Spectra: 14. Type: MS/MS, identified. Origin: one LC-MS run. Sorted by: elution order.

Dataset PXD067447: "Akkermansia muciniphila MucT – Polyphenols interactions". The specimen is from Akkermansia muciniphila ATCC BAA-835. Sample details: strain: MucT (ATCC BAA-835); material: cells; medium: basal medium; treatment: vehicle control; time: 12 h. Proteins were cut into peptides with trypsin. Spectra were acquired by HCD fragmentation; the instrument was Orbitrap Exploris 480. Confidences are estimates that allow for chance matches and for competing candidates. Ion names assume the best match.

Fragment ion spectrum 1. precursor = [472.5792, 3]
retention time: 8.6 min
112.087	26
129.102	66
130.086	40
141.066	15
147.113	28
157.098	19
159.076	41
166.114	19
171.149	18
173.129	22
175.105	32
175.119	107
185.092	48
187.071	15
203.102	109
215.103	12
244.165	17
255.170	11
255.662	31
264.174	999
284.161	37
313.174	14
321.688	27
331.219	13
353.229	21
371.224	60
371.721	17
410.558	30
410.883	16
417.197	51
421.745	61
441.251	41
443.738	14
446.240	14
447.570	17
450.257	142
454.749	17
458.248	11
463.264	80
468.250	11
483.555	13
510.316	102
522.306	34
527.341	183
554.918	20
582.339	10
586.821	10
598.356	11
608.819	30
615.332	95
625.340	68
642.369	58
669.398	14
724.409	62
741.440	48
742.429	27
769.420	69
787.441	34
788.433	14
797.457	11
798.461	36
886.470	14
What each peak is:
175.119	y1
331.219	y2
166.114	y2^2
446.240	y3
787.441	y6
458.248	y7^2
522.306	y8^2
586.821	y9^2
615.332	y10^2
410.558	y10^3
187.071	b2
769.420	y6-H2O
159.076	a2
112.087	imm. R-NH3
Peptide: GEGEKQIEVDRR (90%)
Formula: C57H98N20O22; Precursor error: -0.5 ppm; Matched intensity: 16%; Bonds covered: 8 of 11; Residues the ladder does not order: G1-E2, I7-V9

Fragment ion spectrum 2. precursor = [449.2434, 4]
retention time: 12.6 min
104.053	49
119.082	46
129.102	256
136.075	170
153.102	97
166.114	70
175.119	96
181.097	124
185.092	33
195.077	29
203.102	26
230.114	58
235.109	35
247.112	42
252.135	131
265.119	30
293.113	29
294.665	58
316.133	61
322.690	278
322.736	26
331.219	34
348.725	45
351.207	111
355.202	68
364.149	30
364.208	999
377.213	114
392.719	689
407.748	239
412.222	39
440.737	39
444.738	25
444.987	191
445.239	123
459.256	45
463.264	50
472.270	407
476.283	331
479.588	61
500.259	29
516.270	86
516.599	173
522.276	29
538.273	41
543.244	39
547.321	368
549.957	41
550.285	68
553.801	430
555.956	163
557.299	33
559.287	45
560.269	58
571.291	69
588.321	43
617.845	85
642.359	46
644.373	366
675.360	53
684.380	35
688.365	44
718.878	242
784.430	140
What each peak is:
175.119	y1
331.219	y2
166.114	y2^2
588.321	y5
294.665	y5^2
351.207	y6^2
407.748	y7^2
472.270	y8^2
553.801	y9^2
617.845	y10^2
675.360	y11^2
718.878	y12^2
479.588	y12^3
522.276	y13^3
555.956	y14^3
445.239	b4
560.269	b5
688.365	b6
500.259	y4-NH3
571.291	y5-NH3
684.380	y6-NH3
463.264	y8-H2O^2
543.244	b5-NH3
538.273	b9-H2O^2
444.738	prec-H2O^4
444.987	prec-NH3^4
136.075	imm. Y
Peptide: KTQSDKYELIAGERR (99%)
Formula: C76H128N24O26; Precursor error: +0.7 ppm; Matched intensity: 37%; Bonds covered: 12 of 14; Residues the ladder does not order: A11-E13

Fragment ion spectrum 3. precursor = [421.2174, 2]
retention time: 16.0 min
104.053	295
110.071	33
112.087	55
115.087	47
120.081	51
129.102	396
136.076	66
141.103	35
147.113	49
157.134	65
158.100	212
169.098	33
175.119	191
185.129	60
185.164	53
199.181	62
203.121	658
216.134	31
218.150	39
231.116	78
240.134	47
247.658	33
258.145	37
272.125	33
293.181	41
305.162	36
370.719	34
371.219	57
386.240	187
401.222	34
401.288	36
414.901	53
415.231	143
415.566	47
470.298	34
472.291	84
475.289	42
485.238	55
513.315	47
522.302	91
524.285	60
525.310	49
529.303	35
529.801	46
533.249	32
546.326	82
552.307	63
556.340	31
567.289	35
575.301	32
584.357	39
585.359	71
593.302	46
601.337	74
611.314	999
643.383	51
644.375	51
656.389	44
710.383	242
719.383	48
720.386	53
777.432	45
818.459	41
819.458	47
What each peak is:
175.119	y1
524.285	y4
611.314	y5
710.383	y6
231.116	b2
305.162	y2-NH3
593.302	y5-H2O
203.121	a2
104.053	imm. M
112.087	imm. R-NH3
120.081	imm. F
Peptide: MVSTTFR (98%)
Formula: C36H60N10O11S; Precursor error: +4.6 ppm; Matched intensity: 45%; Bonds covered: 4 of 6; Residues the ladder does not order: T4-F6

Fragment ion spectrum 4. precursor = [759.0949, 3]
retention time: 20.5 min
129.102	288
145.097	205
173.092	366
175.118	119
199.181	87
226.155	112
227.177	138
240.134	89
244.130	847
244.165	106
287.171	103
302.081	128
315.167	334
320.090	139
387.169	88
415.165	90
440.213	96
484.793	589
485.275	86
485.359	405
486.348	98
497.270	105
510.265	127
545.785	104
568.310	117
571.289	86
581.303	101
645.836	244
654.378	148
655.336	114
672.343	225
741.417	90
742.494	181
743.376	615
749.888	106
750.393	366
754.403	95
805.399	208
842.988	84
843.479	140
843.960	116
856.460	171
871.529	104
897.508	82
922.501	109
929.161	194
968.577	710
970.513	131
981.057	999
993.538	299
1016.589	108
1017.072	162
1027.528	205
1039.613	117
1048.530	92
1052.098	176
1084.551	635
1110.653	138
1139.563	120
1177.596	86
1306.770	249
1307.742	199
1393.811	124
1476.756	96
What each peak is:
871.529	y8
968.577	y9
484.793	y9^2
1039.613	y10
1110.653	y11
1306.770	y13
1393.811	y14
981.057	y20^2
1016.589	y21^2
1052.098	y22^2
173.092	b2
244.130	b3
315.167	b4
129.102	y1-H2O
1048.530	b12-H2O
645.836	b15-NH3^2
145.097	a2
287.171	a4
226.155	int. PK
240.134	int. AAP
440.213	int. PAAAE
568.310	int. PAAAEK
Peptide: TAAAPAAAEKSPVAAPESAVPKLK (90%)
Formula: C101H171N27O32; Precursor error: +2.0 ppm; Matched intensity: 47%; Bonds covered: 9 of 23; Residues the ladder does not order: T1-A2, P5-K10, P12-V13, E17-K24

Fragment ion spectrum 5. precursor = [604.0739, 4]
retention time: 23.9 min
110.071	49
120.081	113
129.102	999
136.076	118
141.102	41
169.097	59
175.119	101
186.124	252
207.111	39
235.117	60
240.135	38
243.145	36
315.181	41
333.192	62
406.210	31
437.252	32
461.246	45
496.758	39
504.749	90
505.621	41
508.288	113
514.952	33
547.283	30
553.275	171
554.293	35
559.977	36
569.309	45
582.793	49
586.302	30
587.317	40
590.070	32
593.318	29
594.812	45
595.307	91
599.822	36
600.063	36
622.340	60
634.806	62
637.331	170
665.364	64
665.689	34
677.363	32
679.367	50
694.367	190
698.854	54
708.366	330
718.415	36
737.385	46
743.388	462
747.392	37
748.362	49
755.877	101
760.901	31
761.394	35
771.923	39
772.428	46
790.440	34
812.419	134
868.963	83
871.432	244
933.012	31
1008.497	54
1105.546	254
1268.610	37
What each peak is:
175.119	y1
437.252	y3
508.288	y4
637.331	y5
708.366	y6
871.432	y7
1008.497	y8
504.749	y8^2
1105.546	y9
553.275	y9^2
1268.610	y10
634.806	y10^2
698.854	y11^2
755.877	y12^2
812.419	y13^2
868.963	y14^2
933.012	y15^2
622.340	y15^3
694.367	y17^3
743.388	y18^3
186.124	b2
333.192	b3
677.363	b6
790.440	b7
771.923	b13^2
514.952	b13^3
569.309	b14^3
169.097	b2-NH3
315.181	b3-H2O
599.822	prec-NH3^4
243.145	int. NK
406.210	int. NKY
110.071	imm. H
120.081	imm. F
136.076	imm. Y
772.428	b13^2+i
Peptide: GKFSEKLLNKYPHYAEAYVR (99%)
Formula: C113H169N29O30; Precursor error: +3.1 ppm; Matched intensity: 64%; Bonds covered: 16 of 19; Residues the ladder does not order: G1-K2, S4-E5, Y18-V19

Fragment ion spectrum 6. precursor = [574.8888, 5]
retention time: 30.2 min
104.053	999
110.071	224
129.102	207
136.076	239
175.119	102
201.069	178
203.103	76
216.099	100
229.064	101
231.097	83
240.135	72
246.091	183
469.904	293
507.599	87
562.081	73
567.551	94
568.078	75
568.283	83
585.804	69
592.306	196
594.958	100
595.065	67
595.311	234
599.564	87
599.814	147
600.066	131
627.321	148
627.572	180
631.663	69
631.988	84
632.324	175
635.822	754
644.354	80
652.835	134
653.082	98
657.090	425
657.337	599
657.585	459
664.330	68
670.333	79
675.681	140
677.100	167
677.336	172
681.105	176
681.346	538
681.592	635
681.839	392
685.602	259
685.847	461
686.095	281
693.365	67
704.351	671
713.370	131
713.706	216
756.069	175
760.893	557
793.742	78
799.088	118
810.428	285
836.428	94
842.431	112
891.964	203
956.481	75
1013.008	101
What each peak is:
175.119	y1
644.354	y6
592.306	y10^2
635.822	y11^2
704.351	y12^2
469.904	y12^3
760.893	y13^2
507.599	y13^3
810.428	y14^2
891.964	y15^2
1013.008	y17^2
675.681	y17^3
713.370	y18^3
756.069	y19^3
799.088	y20^3
246.091	b2
229.064	b2-NH3
203.103	int. TE-CO
216.099	int. NT
231.097	int. TE
104.053	imm. M
110.071	imm. H
136.076	imm. Y
713.706	y18^3+i
Peptide: MNTEEKLNQYVLHSYGRYPMAAVR (99%)
Formula: C126H196N36O37S2; Precursor error: +2.5 ppm; Matched intensity: 44%; Bonds covered: 13 of 23; Residues the ladder does not order: M1-N2, T3-E4, N8-Q9, Y15-Y18, P19-V23

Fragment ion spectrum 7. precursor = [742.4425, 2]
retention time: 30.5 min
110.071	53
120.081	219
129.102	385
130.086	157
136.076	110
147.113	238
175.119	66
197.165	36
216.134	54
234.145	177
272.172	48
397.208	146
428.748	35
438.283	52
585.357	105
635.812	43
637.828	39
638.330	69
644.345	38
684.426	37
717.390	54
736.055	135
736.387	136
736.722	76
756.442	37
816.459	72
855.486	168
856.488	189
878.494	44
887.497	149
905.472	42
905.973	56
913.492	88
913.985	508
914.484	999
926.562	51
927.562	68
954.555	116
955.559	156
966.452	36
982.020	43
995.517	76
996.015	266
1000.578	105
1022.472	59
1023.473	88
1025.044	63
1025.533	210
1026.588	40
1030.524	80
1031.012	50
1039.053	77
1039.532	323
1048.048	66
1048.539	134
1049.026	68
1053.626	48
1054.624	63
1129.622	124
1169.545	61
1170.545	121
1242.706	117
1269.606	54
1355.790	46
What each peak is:
175.119	y1
717.390	y6
816.459	y7
887.497	y8
1000.578	y9
1129.622	y10
1242.706	y11
1355.790	y12
Peptide: KLIELAVNDVTLR (90%)
Formula: C66H118N18O20; Precursor error: -4.4 ppm; Matched intensity: 10%; Bonds covered: 8 of 12; Residues the ladder does not order: N8-L12
Probable second peptide in the scan: RAPIFVGGGVVFGPRPCDYSK, 3+, precursor 741.39. Ions: y1 147.113, y2 234.145, y3 397.208, b4 438.283, b9 855.486, b10 954.555, y9 1022.472, b11 1053.626, y10 1169.545

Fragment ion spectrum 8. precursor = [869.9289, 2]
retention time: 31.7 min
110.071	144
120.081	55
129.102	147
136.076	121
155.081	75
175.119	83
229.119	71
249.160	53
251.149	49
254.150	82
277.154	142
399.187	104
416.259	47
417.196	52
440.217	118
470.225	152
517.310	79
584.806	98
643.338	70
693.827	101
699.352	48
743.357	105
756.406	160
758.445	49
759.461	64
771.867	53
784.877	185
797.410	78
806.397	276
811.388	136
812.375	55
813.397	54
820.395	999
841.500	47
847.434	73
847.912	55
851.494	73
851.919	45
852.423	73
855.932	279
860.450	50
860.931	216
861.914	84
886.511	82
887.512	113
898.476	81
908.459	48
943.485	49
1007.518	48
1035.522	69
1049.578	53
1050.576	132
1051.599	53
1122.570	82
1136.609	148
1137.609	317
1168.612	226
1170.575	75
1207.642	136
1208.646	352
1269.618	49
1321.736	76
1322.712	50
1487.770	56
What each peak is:
943.485	y8
1168.612	y10
584.806	y10^2
813.397	y13^2
277.154	b2
440.217	b3
129.102	y1-H2O
249.160	a2
860.931	prec-H2O^2
110.071	imm. H
120.081	imm. F
136.076	imm. Y
Peptide: LYYMPQGEVFHLNK (90%)
Formula: C82H119N19O21S; Precursor error: -6.7 ppm; Matched intensity: 19%; Bonds covered: 5 of 13; Residues the ladder does not order: P5-Q6, G7-K14

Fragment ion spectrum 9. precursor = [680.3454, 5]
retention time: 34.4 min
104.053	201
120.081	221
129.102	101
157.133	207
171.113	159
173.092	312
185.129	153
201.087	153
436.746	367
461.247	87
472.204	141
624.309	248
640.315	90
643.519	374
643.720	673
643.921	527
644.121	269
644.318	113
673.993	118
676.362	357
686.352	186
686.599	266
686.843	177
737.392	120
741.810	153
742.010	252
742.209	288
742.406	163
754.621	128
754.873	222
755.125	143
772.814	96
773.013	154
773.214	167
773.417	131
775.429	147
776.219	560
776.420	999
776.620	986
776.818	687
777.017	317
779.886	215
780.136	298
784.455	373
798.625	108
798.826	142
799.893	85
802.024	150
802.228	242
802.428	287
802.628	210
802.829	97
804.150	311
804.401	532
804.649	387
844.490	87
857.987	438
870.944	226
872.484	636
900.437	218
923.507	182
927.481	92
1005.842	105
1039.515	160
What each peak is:
461.247	y4
624.309	y5
737.392	y6
870.944	y15^2
927.481	y16^2
1005.842	y26^3
1039.515	y27^3
643.519	y28^5
185.129	b2
157.133	a2
120.081	imm. F
643.720	y28^5+i
643.921	y28^5+2i
644.121	y28^5+3i
Peptide: IAPTGTDVRFDENQISEGRNFANKLYNATR (90%)
Formula: C146H229N45O49; Precursor error: +2.8 ppm; Matched intensity: 21%; Bonds covered: 8 of 29; Residues the ladder does not order: I1-A2, G5-Q14, S16-K24, N27-R30

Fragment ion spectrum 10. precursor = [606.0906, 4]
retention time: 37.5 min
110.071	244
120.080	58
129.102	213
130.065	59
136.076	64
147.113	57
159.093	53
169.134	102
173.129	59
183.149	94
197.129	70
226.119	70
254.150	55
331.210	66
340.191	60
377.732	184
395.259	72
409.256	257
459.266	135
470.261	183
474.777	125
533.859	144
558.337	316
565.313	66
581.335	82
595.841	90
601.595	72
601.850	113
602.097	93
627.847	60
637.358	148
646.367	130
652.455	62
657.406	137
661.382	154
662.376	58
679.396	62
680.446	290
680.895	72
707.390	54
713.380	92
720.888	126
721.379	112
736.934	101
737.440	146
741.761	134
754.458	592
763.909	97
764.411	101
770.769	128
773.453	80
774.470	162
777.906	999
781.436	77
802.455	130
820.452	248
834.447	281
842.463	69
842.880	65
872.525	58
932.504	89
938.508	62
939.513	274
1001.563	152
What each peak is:
331.210	y3
459.266	y4
558.337	y5
657.406	y6
754.458	y7
377.732	y7^2
627.847	b11^2
720.888	b12^2
777.906	b13^2
834.447	b14^2
932.504	b16^2
737.440	y7-NH3
601.595	prec-H2O^4
159.093	imm. W
601.850	prec-H2O^4+i
602.097	prec-H2O^4+2i
Peptide: LGAEIRREIESWNLPVVQGVR (90%)
Formula: C107H177N33O31; Precursor error: +1.8 ppm; Matched intensity: 39%; Bonds covered: 8 of 20; Residues the ladder does not order: L1-S11, G19-R21

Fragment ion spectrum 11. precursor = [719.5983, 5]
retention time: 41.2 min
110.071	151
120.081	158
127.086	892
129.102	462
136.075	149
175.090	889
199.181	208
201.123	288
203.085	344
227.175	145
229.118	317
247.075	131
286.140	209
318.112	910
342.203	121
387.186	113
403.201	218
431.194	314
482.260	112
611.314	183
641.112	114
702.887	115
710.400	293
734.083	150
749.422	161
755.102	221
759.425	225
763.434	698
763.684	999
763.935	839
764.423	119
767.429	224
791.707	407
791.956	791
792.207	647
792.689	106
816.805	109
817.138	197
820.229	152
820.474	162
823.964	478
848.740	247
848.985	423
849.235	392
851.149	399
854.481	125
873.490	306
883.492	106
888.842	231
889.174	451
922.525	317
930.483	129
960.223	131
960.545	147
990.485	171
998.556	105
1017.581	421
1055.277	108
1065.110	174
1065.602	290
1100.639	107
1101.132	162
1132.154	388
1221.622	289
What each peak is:
930.483	y9
1221.622	y12
611.314	y12^2
767.429	y15^2
823.964	y16^2
873.490	y17^2
1132.154	y22^2
755.102	y22^3
816.805	y24^3
851.149	y25^3
922.525	y27^3
960.223	y28^3
998.556	y29^3
1017.581	y30^3
1055.277	y31^3
203.085	b2
318.112	b3
431.194	b4
888.842	b26^3
129.102	y1-H2O
201.123	y2-NH3
175.090	a2
403.201	a4
286.140	int. IGD
342.203	int. DLI
387.186	int. GDLT
110.071	imm. H
817.138	y24^3+i
889.174	b26^3+i
Peptide: AMDLIGDLTLCGKPILGHVIAIKPGHGPNTELTAK (90%)
Formula: C160H269N43O46S2; Precursor error: +2.2 ppm; Matched intensity: 45%; Bonds covered: 15 of 34; Residues the ladder does not order: A1-M2, T9-L10, G12-K13, P14-H18, A21-K23, P24-H26, G27-K35

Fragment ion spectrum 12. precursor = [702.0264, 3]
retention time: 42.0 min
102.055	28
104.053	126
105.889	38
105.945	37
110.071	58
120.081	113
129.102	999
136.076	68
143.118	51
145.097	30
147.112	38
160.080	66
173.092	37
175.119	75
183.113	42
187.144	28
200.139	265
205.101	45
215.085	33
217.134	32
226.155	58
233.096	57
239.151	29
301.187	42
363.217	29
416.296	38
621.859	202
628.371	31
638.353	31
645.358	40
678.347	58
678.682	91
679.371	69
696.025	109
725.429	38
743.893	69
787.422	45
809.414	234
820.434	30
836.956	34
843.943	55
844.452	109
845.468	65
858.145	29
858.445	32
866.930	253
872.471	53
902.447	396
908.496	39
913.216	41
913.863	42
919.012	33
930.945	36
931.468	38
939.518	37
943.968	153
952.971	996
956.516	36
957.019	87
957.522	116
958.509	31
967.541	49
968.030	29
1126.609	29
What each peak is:
175.119	y1
621.859	y10^2
679.371	y11^2
743.893	y12^2
809.414	y13^2
866.930	y14^2
902.447	y15^2
952.971	y16^2
678.347	y17^3
200.139	b2
301.187	b3
1126.609	y9-NH3
943.968	y16-H2O^2
183.113	b2-NH3
696.025	prec-H2O^3
145.097	int. TA-CO
173.092	int. TA
102.055	imm. E
104.053	imm. M
678.682	y17^3+i
Peptide: AKTADMEDVMQRVINNLR (90%)
Formula: C86H150N28O29S2; Precursor error: +0.4 ppm; Matched intensity: 52%; Bonds covered: 9 of 17; Residues the ladder does not order: V9-L17

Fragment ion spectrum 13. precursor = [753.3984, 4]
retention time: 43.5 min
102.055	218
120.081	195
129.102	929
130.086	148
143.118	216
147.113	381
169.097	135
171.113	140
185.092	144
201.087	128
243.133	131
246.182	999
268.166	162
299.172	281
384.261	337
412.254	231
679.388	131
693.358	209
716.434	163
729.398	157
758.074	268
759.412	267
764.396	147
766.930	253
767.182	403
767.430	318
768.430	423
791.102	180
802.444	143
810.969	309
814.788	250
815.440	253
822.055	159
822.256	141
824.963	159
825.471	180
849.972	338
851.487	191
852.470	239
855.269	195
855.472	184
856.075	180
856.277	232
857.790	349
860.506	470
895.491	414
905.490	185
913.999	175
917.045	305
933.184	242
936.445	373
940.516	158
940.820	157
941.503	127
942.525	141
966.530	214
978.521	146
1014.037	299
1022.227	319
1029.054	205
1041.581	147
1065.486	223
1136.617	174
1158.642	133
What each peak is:
147.113	y1
693.358	y6
764.396	y7
936.445	y9
1065.486	y10
824.963	b15^2
129.102	y1-H2O
130.086	y1-NH3
759.412	b14-H2O^2
1029.054	b19-H2O^2
102.055	imm. E
120.081	imm. F
825.471	b15^2+i
Peptide: AAGKFQKNLETFLSLPSLEGDAFEQAAK (90%)
Formula: C136H212N34O43; Precursor error: +6.6 ppm; Matched intensity: 23%; Bonds covered: 6 of 27; Residues the ladder does not order: A1-L15, P16-L18, G20-D21, F23-A27

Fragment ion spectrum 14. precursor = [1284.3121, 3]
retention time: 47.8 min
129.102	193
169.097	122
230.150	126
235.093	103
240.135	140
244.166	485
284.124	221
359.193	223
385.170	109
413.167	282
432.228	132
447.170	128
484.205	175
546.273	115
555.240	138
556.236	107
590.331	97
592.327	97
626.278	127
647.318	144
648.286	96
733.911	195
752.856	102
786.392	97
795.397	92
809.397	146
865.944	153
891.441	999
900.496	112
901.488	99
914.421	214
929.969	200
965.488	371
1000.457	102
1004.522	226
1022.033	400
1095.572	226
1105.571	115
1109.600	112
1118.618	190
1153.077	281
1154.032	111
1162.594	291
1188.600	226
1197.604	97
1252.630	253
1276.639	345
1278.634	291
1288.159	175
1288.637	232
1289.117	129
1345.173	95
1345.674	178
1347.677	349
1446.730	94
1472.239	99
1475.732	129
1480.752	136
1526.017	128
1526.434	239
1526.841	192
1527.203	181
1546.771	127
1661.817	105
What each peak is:
244.166	y2
432.228	y4
546.273	y5
647.318	y6
891.441	y8
1004.522	y9
1105.571	y10
1162.594	y11
1276.639	y12
1347.677	y13
1475.732	y14
1546.771	y15
230.150	b2
359.193	b3
914.421	b9
752.856	b14^2
809.397	b15^2
865.944	b16^2
929.969	b17^2
965.488	b18^2
1022.033	b19^2
1095.572	b20^2
1153.077	b21^2
1188.600	b22^2
1252.630	b23^2
1345.173	b25^2
1480.752	b28^2
129.102	y1-H2O
1472.239	b28-NH3^2
1278.634	prec-NH3^3
284.124	int. EPG
556.236	int. PGSQGE
648.286	int. PFTNGM
1345.674	b25^2+i
Peptide: TKEPGSQGEPLHQDIIQALFDAQANGTLPFTNGMPK (99%)
Formula: C169H264N46O55S; Precursor error: +3.9 ppm; Matched intensity: 65%; Bonds covered: 22 of 35; Residues the ladder does not order: T1-K2, P4-E9, P10-D14, P29-F30, G33-M34, P35-K36